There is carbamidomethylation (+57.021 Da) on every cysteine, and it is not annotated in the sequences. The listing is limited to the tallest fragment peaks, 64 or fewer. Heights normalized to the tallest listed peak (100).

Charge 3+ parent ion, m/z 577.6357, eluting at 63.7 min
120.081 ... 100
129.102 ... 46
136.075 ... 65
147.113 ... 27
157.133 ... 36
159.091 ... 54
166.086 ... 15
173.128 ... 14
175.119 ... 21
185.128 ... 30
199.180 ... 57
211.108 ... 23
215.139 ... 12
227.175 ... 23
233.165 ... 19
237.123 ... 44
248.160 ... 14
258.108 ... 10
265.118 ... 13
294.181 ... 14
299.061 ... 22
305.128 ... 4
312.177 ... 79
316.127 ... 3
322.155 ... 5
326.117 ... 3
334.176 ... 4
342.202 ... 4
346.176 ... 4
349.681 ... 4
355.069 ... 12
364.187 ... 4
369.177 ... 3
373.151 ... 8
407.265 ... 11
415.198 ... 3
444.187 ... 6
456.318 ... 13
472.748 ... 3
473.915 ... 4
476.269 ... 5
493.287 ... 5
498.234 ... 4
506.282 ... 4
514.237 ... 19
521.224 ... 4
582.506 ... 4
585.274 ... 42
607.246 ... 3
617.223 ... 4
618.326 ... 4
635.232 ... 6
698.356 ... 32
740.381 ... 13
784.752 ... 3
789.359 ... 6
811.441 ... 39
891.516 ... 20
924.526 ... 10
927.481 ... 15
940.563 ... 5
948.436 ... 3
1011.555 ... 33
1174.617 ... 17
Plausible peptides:
  IAGEWYSILLASDHR (very high, 99%)
Modifications: none
Error: +3.8 ppm
Bond coverage: 10 of 14
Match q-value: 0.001
Explained peaks:
175.119: y1
312.177: y2
514.237: y4
585.274: y5
698.356: y6
349.681: y6^2
811.441: y7
924.526: y8
1011.555: y9
506.282: y9^2
1174.617: y10
185.128: b2
789.359: b7-H2O
157.133: a2
199.180: internal IL-CO
227.175: internal IL
258.108: internal AGE
316.127: internal EW
346.176: internal YSI-H2O
364.187: internal YSI
373.151: internal GEW
444.187: internal AGEW
136.075: imm Y
159.091: imm W

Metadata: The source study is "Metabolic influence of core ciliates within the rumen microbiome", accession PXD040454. The analysed material came from Capra hircus. The sample: material: rumen fluid. The peptides result from digestion with trypsin. Source instrument: Q Exactive HF.